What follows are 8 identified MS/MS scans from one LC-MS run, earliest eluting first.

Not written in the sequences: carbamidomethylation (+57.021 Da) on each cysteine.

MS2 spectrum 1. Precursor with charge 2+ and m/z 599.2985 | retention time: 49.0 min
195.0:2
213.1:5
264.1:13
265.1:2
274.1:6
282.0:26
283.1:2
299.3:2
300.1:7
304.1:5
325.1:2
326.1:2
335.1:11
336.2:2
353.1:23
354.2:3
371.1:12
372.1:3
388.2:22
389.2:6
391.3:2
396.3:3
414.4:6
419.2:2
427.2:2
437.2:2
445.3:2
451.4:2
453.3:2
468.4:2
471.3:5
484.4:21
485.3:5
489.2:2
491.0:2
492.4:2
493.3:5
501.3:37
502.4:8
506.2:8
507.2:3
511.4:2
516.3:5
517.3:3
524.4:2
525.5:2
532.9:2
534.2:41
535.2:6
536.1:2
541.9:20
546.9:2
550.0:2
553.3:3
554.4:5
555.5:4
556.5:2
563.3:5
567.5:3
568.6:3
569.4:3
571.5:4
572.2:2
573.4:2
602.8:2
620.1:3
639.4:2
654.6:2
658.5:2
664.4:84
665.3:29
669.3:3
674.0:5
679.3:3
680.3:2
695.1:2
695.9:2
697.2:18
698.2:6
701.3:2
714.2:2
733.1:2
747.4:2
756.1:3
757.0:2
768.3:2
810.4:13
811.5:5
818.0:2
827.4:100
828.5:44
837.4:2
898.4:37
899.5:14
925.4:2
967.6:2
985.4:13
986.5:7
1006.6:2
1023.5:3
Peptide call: DPSAYYLNVR (prob. 99%)
Chemical formula: C54H80N14O17; Calculated mass: 1196.5826 Da; Precursor mass error: -0.1 ppm; Intensity explained: 74%; Backbone bonds with an ion: 9 of 9
Fragment assignments: y2 (274.1); y3 (388.2); y4 (501.3); y5 (664.4); y6 (827.4); y7 (898.4); y8 (985.4); y9(2+) (541.9); b2 (213.1); b3 (300.1); b4 (371.1); b5 (534.2); b6 (697.2); b9 (1023.5); b2-H2O (195.0); b3-H2O (282.0); b4-H2O (353.1); b6-H2O (679.3); a5 (506.2); a6 (669.3); b7 or y6-NH3 (810.4); b4-H2O iso1 (354.2); b4 iso1 (372.1); y3 iso1 (389.2); y4 iso1 (502.4); b5 iso1 (535.2); y5 iso1 (665.3); b6 iso1 (698.2); y6 iso1 (828.5); y7 iso1 (899.5); y8 iso1 (986.5)

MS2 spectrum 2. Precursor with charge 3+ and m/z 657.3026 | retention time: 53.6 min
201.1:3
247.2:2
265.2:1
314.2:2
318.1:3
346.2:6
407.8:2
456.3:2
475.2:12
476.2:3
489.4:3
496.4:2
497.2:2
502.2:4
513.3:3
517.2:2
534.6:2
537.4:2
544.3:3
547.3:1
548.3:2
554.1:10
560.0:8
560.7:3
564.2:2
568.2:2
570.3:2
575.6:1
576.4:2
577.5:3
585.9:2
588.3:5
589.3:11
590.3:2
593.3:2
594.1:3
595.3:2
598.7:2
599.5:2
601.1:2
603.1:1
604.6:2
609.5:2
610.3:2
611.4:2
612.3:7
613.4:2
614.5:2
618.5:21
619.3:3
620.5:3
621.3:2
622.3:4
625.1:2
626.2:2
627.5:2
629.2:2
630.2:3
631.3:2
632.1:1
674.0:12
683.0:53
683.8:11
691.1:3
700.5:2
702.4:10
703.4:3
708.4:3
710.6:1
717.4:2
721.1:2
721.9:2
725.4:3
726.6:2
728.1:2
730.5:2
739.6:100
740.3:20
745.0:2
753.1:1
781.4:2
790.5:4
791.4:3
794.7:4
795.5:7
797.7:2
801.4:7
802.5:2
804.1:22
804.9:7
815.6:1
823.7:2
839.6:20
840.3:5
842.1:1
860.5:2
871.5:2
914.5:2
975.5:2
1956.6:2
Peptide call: EYAELEEEYGFLNHAR (prob. 99%)
Chemical formula: C88H124N22O30; Calculated mass: 1968.8854 Da; Precursor mass error: +0.3 ppm; Intensity explained: 57%; Backbone bonds with an ion: 10 of 15
Fragment assignments: y5 (610.3); y7(2+) (407.8); y8(2+) (489.4); y9(2+) (554.1); y10(2+) (618.5); y11(2+) (683.0); y12(2+) (739.6); y13(2+) (804.1); y14(2+) (839.6); y14(3+) (560.0); y15(3+) (614.5); y10-H2O(2+) (609.5); y11-H2O(2+) (674.0); b3-H2O (346.2); b4-H2O (475.2); b5-H2O (588.3); b5-NH3 (589.3); b6-H2O (717.4); b4-H2O iso1 (476.2); b5-NH3 iso1 (590.3)

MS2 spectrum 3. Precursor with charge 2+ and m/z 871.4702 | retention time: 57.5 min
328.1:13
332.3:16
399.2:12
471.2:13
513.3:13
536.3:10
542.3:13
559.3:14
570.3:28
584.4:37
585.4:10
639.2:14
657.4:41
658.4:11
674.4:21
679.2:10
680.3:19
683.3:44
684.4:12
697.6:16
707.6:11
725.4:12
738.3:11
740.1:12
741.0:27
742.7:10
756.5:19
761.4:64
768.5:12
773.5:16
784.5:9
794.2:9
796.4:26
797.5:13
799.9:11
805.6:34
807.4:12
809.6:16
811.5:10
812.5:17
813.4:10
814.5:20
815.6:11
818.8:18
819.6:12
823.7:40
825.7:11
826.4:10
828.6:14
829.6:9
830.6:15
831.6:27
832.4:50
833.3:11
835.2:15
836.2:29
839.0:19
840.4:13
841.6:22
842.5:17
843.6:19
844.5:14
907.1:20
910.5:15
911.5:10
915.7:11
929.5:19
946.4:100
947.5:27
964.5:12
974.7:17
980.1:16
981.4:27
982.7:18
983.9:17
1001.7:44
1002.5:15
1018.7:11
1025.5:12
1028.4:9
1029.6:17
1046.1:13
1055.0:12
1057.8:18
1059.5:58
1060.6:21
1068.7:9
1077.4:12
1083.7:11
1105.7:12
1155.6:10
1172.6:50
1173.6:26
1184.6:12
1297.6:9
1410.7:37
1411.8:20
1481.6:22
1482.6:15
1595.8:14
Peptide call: IVDEILLNASDNIANK (prob. 99%)
Chemical formula: C75H128N20O27; Calculated mass: 1740.9258 Da; Precursor mass error: +0.0 ppm; Intensity explained: 41%; Backbone bonds with an ion: 11 of 15
Fragment assignments: y3 (332.3); y5 (559.3); y6 (674.4); y7 (761.4); y8 (832.4); y9 (946.4); y10 (1059.5); y11 (1172.6); b3 (328.1); b5 (570.3); b6 (683.3); b7 (796.4); b8 (910.5); b9 (981.4); b10 (1068.7); b12 (1297.6); b13 (1410.7); b15 (1595.8); b9-NH3 (964.5); a5 (542.3); a7 (768.5); y11-NH3 or a11 (1155.6); b6 iso1 (684.4); b7 iso1 (797.5); y8 iso1 (833.3); b8 iso1 (911.5); y9 iso1 (947.5); y10 iso1 (1060.6); y11 iso1 (1173.6); b13 iso1 (1411.8)

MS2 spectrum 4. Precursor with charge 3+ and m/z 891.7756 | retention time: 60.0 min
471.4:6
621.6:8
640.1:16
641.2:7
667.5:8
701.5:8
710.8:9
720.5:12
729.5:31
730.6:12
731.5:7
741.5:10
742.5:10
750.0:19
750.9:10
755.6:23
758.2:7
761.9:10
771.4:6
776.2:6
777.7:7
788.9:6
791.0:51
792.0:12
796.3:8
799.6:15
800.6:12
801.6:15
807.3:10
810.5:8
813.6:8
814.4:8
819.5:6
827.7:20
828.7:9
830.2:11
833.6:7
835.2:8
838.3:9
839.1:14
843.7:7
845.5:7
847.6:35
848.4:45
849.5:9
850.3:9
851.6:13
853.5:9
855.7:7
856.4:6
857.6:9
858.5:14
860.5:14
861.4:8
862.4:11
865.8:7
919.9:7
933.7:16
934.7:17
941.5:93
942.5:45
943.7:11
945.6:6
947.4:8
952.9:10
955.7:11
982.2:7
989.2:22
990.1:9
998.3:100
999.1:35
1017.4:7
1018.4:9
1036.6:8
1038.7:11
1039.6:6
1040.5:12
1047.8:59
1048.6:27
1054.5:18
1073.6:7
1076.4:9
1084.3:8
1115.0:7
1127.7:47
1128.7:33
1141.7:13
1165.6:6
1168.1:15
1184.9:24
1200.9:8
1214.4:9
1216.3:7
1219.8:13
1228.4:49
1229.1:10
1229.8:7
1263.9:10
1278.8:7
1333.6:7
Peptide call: FASNCVETAIAACHSLPDGSALLLR (prob. 99%)
Chemical formula: C114H185N33O37S2; Calculated mass: 2672.3051 Da; Precursor mass error: -0.0 ppm; Intensity explained: 42%; Backbone bonds with an ion: 14 of 24
Fragment assignments: y7 (729.5); y9 (941.5); y9(2+) (471.4); y10 (1054.5); y11 (1141.7); y12 (1278.8); y12(2+) (640.1); y14(2+) (755.6); y15(2+) (791.0); y16(2+) (847.6); y18(2+) (933.7); y19(2+) (998.3); y20(2+) (1047.8); y21(2+) (1127.7); y23(2+) (1228.4); y24(2+) (1263.9); b15(2+) (810.5); y7 iso1 (730.6); y9 iso1 (942.5)

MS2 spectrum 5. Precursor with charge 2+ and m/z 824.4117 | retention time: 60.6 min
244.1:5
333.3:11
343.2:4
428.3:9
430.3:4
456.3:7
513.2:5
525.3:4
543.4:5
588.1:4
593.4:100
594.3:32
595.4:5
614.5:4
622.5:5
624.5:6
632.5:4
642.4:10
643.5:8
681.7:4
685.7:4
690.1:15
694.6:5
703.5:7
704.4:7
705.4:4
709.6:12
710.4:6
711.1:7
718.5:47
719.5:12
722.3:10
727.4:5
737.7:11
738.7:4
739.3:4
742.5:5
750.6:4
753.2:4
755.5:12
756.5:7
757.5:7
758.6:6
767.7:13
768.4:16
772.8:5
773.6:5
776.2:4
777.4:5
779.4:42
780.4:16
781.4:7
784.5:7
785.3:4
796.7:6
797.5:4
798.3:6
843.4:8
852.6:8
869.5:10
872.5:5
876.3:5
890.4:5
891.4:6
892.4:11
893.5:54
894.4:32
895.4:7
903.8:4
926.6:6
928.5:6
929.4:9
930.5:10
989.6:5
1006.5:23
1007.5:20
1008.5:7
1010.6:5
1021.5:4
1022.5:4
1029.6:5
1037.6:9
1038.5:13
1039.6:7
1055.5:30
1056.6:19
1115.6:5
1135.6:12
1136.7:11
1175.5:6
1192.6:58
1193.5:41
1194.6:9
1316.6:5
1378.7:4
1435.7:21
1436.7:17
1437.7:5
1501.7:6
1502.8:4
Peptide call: IVGWGELNGEPYWK (prob. 99%)
Chemical formula: C79H110N18O21; Calculated mass: 1646.8093 Da; Precursor mass error: -0.3 ppm; Intensity explained: 64%; Backbone bonds with an ion: 11 of 13
Fragment assignments: y2 (333.3); y4 (593.4); y5 (722.3); y6 (779.4); y7 (893.5); y8 (1006.5); y9 (1135.6); y10 (1192.6); y11 (1378.7); y11(2+) (690.1); y12 (1435.7); y12(2+) (718.5); b4 (456.3); b5 (513.2); b6 (642.4); b7 (755.5); b8 (869.5); b9 (926.6); b10 (1055.5); b13 (1501.7); y8-NH3 (989.6); y10-NH3 (1175.5); b10-H2O (1037.6); b10-NH3 (1038.5); a4 (428.3); a6 (614.5); y4 iso1 (594.3); b7 iso1 (756.5); y6 iso1 (780.4); y7 iso1 (894.4); b10-NH3 iso1 (1039.6); b10 iso1 (1056.6); y9 iso1 (1136.7); y10 iso1 (1193.5); y12 iso1 (1436.7); b13 iso1 (1502.8)

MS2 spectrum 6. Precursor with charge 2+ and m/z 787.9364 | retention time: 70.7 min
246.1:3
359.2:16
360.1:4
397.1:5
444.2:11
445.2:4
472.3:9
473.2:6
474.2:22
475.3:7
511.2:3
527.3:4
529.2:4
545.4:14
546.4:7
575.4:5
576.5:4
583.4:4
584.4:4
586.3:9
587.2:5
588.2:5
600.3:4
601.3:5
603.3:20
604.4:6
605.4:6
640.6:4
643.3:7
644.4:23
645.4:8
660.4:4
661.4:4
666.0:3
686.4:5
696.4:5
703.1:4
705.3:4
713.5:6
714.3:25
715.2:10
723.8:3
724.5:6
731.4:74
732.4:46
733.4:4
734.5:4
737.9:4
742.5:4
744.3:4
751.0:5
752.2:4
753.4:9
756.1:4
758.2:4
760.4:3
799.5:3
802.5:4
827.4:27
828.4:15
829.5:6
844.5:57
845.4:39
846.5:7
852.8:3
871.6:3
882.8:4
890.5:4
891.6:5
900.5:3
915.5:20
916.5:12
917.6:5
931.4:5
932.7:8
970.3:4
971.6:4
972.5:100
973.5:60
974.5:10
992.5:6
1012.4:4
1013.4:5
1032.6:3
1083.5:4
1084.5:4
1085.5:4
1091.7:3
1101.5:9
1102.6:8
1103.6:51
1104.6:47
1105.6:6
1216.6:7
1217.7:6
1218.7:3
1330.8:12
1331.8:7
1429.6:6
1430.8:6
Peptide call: LMNIMGAISVADIVK (prob. 99%)
Chemical formula: C69H123N17O20S2; Calculated mass: 1573.8572 Da; Precursor mass error: +0.7 ppm; Intensity explained: 66%; Backbone bonds with an ion: 10 of 14
Fragment assignments: y2 (246.1); y4 (474.2); y5 (545.4); y6 (644.4); y7 (731.4); y8 (844.5); y9 (915.5); y10 (972.5); y11 (1103.6); y13 (1330.8); b4 (472.3); b5 (603.3); b6 (660.4); b9 (931.4); b11 (1101.5); y5-H2O (527.3); b5-NH3 (586.3); b6-NH3 (643.3); b7-NH3 (714.3); b8-NH3 (827.4); b10-NH3 (1013.4); b11-H2O (1083.5); b11-NH3 (1084.5); a4 (444.2); a5 (575.4); y3 or b3 (359.2); y4 iso1 (475.3); y5 iso1 (546.4); b5-NH3 iso1 (587.2); b5 iso1 (604.4); y6 iso1 (645.4); b7-NH3 iso1 (715.2); b8-NH3 iso1 (828.4); y8 iso1 (845.4); y9 iso1 (916.5); y10 iso1 (973.5); b11 iso1 (1102.6); y13 iso1 (1331.8)

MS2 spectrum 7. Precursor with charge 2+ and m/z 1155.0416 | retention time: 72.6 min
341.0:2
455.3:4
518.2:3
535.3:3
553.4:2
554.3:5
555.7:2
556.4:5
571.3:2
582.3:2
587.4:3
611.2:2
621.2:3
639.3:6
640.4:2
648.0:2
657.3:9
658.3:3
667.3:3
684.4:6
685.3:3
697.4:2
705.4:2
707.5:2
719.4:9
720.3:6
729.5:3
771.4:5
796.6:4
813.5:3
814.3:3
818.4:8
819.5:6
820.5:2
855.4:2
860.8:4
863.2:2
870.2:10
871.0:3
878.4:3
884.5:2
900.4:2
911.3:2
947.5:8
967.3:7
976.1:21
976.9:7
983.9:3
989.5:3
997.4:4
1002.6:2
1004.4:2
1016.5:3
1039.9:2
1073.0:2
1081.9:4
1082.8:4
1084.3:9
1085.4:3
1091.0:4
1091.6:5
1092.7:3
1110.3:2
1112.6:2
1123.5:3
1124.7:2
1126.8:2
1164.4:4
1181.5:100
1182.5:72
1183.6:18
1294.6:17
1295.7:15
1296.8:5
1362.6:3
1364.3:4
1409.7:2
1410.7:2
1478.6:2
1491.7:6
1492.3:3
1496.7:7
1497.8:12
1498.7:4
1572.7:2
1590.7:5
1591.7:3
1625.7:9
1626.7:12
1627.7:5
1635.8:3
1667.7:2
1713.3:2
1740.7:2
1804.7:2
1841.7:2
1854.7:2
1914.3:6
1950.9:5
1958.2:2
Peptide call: [Acetyl]-TTNPDIESDIPHEVYSFFR (prob. 99%)
Chemical formula: C104H149N25O35; Calculated mass: 2308.0648 Da; Precursor mass error: +1.7 ppm; Intensity explained: 55%; Backbone bonds with an ion: 11 of 18
Fragment assignments: y4 (556.4); y5 (719.4); y6 (818.4); y7 (947.5); y9 (1181.5); y10 (1294.6); y10(2+) (648.0); y11 (1409.7); y12 (1496.7); y13 (1625.7); y14(2+) (870.2); y16 (1950.9); y16(2+) (976.1); b5 (571.3); b6 (684.4); b8 (900.4); b12 (1362.6); b13 (1491.7); b14 (1590.7); b5-NH3 (554.3); b6-NH3 (667.3); b9-H2O (997.4); b14-H2O (1572.7); b6 iso1 (685.3); y9 iso1 (1182.5); y10 iso1 (1295.7); y11 iso1 (1410.7); b14 iso1 (1591.7)

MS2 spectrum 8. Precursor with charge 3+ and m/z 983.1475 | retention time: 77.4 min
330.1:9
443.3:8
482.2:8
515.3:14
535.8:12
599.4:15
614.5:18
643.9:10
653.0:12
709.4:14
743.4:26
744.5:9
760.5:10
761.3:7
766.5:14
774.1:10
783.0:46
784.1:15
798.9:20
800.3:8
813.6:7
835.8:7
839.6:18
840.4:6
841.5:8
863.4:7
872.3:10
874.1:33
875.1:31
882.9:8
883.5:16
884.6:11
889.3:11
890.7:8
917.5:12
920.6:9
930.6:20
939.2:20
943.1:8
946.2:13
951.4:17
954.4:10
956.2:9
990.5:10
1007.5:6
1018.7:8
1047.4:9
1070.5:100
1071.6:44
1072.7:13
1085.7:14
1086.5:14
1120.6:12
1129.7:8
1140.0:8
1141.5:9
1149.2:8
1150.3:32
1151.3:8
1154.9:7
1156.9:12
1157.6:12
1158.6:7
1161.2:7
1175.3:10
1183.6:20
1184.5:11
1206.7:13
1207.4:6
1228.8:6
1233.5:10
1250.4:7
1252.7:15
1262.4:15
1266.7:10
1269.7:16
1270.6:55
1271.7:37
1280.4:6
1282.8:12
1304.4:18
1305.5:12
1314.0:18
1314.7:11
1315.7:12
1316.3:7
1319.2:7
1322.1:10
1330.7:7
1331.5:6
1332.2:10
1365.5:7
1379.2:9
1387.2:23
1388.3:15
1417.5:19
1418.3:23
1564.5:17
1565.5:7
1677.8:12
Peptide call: MEEQLEDDENALFLSLTPEEVVQLR (prob. 99%)
Chemical formula: C127H203N31O47S; Calculated mass: 2946.4168 Da; Precursor mass error: +1.3 ppm; Intensity explained: 43%; Backbone bonds with an ion: 13 of 24
Fragment assignments: y4 (515.3); y6 (743.4); y7 (872.3); y9 (1070.5); y9(2+) (535.8); y10 (1183.6); y11 (1270.6); b10 (1233.5); b11 (1304.4); b12 (1417.5); b12(2+) (709.4); b13 (1564.5); b13(2+) (783.0); b14 (1677.8); b14(2+) (839.6); b15(2+) (882.9); b22(2+) (1266.7); b23(2+) (1330.7); b24(2+) (1387.2); y8-H2O (951.4); y21-H2O(2+) (1206.7); b15-H2O(2+) (874.1); y6 iso1 (744.5); y9 iso1 (1071.6); y10 iso1 (1184.5); y11 iso1 (1271.7); b11 iso1 (1305.5); b13 iso1 (1565.5)

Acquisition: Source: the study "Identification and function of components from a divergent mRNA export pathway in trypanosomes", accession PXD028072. Derived from Trypanosoma cruzi Dm28c. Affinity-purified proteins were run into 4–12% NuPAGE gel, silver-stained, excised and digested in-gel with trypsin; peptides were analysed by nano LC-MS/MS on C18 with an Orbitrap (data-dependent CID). Sample conditions: strain: Dm28c; treatment: pull-down bait TcSub2. The proteins had been digested by trypsin. Instrument = LTQ Orbitrap XL ETD. Fragments were measured at unit resolution, so match them within 0.5 m/z.